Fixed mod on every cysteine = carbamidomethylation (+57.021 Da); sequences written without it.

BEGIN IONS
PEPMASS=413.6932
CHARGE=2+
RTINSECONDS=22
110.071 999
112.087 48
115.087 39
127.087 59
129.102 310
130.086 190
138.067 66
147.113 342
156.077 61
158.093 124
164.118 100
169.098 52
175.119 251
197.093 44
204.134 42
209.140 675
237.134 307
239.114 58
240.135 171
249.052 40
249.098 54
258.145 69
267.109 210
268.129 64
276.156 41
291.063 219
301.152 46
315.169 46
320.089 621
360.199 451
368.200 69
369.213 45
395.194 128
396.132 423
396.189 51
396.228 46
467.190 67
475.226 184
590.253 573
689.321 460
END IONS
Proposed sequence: HVDDQGR
Confidence: 0.99
PTMs: none
Error: -1.3 ppm
Bonds covered: 5 of 6
Order taken from the database: Q5-G6
Fragment ions:
- 110.071: immonium H
- 112.087: immonium R-NH3
- 158.093: y1-NH3
- 175.119: y1
- 209.140: a2
- 237.134: b2
- 360.199: y3
- 467.190: b4
- 475.226: y4
- 590.253: y5
- 689.321: y6

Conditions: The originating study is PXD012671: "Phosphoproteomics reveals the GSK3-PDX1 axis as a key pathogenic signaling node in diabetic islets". Organisms in this study: Homo sapiens and Mus musculus. Conditions of this sample: material: pancreatic islets. Enzymatic digestion was performed using trypsin. How were the spectra acquired? On Q Exactive, using HCD.